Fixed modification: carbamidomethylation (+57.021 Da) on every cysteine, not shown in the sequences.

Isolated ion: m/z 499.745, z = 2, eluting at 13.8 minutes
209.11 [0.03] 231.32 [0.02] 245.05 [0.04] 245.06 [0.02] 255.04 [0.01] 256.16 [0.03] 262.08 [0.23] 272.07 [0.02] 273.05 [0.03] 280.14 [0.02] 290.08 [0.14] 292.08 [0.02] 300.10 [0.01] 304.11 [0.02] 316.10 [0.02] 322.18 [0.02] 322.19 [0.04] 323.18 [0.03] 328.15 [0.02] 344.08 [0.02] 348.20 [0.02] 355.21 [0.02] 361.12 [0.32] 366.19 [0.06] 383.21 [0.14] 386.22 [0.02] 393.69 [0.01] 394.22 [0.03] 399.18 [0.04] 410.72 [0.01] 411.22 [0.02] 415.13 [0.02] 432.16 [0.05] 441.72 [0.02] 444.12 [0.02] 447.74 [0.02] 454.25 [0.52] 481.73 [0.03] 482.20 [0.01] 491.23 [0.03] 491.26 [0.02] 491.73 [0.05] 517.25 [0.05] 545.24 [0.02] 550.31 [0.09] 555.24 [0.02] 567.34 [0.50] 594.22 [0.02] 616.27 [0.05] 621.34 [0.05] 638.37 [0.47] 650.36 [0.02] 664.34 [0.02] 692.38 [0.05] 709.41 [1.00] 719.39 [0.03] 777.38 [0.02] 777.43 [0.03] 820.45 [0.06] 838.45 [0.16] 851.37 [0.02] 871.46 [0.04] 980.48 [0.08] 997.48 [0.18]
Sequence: CEAALAHAR
Confidence in the match: high, 99%
Runners-up: none close
Cleavages seen: 6 of 8 | Taxon: Caulobacter vibrioides | Residues whose order the peaks leave open: H7-R9
Explained peaks: 709.41 is y7 | 454.25 is y4 | 567.34 is y5 | 638.37 is y6 | 361.12 is b3 | 262.08 is a2 | 838.45 is y8 | 383.21 is y3 | 290.08 is b2 | 550.31 is y5-NH3 | 820.45 is y8-H2O | 366.19 is y3-NH3 | 621.34 is y6-NH3 | 692.38 is y7-NH3 | 517.25 is a5 | 432.16 is b4 | 616.27 is b6 | 256.16 is internal-AAL | 209.11 is internal-AH | 491.23 is precursor-NH3²⁺ | 272.07 is b2-H2O | 355.21 is y7²⁺ | 545.24 is b5 | 411.22 is y8-NH3²⁺ | 410.72 is y8-H2O²⁺

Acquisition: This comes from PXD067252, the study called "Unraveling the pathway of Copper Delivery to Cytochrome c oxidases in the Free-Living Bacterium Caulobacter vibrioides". The sample comes from Caulobacter vibrioides NA1000. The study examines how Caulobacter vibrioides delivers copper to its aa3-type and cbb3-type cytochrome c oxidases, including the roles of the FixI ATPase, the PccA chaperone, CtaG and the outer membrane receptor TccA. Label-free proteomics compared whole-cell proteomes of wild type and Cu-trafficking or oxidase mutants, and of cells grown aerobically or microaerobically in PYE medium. Sample conditions: strain: NA1000; material: whole cells. Digestion protease: trypsin. The experiment used timsTOF Pro as its mass spectrometer.